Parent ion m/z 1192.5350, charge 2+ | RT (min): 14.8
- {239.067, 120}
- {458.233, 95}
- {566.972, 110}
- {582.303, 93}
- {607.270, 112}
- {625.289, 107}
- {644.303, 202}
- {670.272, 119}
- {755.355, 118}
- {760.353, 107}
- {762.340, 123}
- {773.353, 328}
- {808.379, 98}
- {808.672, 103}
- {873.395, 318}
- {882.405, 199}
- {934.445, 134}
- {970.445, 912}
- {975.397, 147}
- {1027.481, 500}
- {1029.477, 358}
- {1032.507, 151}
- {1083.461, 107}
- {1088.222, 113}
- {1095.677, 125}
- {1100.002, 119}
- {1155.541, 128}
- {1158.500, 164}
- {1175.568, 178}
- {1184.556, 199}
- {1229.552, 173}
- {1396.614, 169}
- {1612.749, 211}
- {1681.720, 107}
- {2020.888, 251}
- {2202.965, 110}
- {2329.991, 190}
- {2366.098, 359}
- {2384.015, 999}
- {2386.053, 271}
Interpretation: GETGNKGEP[Oxidation]GSAGAQGPP[Oxidation]GPSGEEGK - 35%; else anything else - 65%
Fragment assignments: 644.303: b(7), 760.353: y(8), 773.353: b(8), 873.395: y(9), 970.445: y(10), 1027.481: y(11), 1083.461: b(12)-H2O, 1155.541: y(12), 1158.500: b(13), 1229.552: b(14), 1396.614: b(16)-H2O, 1681.720: b(19)

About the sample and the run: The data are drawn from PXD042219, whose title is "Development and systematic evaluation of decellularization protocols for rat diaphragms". This sample is of Rattus norvegicus origin. Digestion enzyme: trypsin. Spectra from impact II.